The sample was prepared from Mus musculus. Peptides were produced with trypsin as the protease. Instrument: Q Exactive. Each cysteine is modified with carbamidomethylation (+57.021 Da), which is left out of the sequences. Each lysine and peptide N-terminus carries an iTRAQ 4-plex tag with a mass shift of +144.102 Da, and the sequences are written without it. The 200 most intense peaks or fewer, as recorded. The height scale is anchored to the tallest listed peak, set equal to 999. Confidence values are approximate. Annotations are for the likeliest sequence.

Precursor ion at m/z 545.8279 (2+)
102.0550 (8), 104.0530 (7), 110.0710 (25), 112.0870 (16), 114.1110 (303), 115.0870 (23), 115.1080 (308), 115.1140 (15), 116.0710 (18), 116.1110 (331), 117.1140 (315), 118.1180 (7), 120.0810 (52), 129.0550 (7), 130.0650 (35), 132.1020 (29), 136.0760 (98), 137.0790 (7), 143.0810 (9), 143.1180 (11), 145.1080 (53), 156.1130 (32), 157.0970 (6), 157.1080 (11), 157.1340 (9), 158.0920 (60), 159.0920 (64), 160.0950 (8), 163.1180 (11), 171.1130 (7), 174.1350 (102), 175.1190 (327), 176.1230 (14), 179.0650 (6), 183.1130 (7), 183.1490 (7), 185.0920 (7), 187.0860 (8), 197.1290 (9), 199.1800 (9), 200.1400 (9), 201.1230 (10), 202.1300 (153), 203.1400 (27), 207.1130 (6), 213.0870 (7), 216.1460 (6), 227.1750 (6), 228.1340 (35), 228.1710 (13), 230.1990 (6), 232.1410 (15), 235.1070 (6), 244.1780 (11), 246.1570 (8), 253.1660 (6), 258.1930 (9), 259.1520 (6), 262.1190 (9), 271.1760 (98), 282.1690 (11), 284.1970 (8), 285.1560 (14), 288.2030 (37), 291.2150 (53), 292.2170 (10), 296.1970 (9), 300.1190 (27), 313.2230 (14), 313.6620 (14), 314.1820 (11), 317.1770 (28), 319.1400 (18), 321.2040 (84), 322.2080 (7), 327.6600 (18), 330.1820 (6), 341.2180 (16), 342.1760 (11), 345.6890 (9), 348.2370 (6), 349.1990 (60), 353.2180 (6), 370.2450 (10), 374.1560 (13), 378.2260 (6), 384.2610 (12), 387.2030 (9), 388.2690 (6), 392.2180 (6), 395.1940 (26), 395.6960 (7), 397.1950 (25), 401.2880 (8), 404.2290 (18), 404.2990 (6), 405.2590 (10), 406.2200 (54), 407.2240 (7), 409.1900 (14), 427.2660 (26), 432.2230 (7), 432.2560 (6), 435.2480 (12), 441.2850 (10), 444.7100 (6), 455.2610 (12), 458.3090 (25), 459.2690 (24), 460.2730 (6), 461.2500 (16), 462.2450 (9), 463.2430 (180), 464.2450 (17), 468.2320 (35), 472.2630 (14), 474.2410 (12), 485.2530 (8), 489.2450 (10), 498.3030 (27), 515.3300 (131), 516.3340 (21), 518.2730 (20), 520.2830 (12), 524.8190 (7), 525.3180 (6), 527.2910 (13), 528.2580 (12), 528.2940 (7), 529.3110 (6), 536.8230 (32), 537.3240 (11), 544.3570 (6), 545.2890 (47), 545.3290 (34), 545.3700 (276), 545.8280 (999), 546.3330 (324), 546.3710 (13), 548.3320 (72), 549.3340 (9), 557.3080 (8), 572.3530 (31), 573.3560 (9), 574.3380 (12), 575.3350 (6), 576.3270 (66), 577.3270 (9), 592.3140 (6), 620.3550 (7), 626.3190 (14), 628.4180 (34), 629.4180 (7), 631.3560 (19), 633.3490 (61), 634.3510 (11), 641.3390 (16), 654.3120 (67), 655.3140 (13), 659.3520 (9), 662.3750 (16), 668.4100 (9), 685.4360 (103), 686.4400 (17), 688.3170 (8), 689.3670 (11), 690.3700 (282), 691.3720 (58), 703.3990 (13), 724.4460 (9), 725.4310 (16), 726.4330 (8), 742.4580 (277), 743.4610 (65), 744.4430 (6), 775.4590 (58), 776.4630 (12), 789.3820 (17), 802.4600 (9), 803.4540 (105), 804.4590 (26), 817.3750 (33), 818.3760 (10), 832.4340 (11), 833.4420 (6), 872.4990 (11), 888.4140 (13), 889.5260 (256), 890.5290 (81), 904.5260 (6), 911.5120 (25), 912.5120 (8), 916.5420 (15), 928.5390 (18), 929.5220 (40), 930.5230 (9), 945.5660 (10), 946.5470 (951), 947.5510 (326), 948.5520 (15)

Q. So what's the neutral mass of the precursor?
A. 1089.641 Da, i.e. (m/z − 1.00728) × 2.

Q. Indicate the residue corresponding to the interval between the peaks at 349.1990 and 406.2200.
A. Gap: 57.0210 | Match: glycine (G) | Residue mass: 57.0215

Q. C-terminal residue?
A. R, that is, arginine.

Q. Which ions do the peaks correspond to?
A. 112.0870 is Imm-R-NH3 | 114.1110 is reporter | 115.1080 is reporter | 115.1140 is reporter | 116.1110 is reporter | 117.1140 is reporter | 118.1180 is reporter iso1 | 120.0810 is Imm-F | 143.1180 is internal GI-CO | 145.1080 is tag ion | 157.1080 is y1-H2O | 158.0920 is y1-NH3 | 171.1130 is internal GI | 174.1350 is a1 | 175.1190 is y1 | 176.1230 is y1 iso1 | 199.1800 is internal IL-CO | 202.1300 is b1 | 227.1750 is internal IL | 228.1340 is internal GGI | 262.1190 is internal FGG | 271.1760 is y2-NH3 | 284.1970 is internal GIL | 285.1560 is internal GGIG | 288.2030 is y2 | 321.2040 is a2 | 322.2080 is a2 iso1 | 341.2180 is internal IGGI | 349.1990 is b2 | 378.2260 is a3 | 384.2610 is y3-NH3 | 401.2880 is y3 | 406.2200 is b3 | 407.2240 is b3 iso1 | 435.2480 is a4 | 441.2850 is y4-NH3 | 458.3090 is y4 | 463.2430 is b4 | 464.2450 is b4 iso1 | 498.3030 is y5-NH3 | 515.3300 is y5 | 516.3340 is y5 iso1 | 536.8230 is precursor-H2O++ | 537.3240 is precursor-H2O++ iso1 | 545.8280 is precursor++ | 546.3330 is precursor++ iso1 | 548.3320 is a5 | 549.3340 is a5 iso1 | 576.3270 is b5 | 577.3270 is b5 iso1 | 628.4180 is y6 | 629.4180 is y6 iso1 | 633.3490 is b6 | 634.3510 is b6 iso1 | 662.3750 is a7 | 668.4100 is y7-NH3 | 685.4360 is y7 | 686.4400 is y7 iso1 | 690.3700 is b7 | 691.3720 is b7 iso1 | 725.4310 is y8-NH3 | 726.4330 is y8-NH3 iso1 | 742.4580 is y8 | 743.4610 is y8 iso1 | 775.4590 is a8 | 776.4630 is a8 iso1 | 803.4540 is b8 | 804.4590 is b8 iso1 | 872.4990 is y9-NH3 | 889.5260 is y9 | 890.5290 is y9 iso1 | 916.5420 is b9

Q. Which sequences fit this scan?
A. GFGGIGGILR
Est. probability: 0.99

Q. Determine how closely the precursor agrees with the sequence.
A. theoretical_mz=545.8281; error=-0.4 ppm.

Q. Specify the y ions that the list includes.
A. y1, y2, y3, y4, y5, y6, y7, y8 and y9.

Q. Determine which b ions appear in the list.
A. b1, b2, b3, b4, b5, b6, b7, b8 and b9.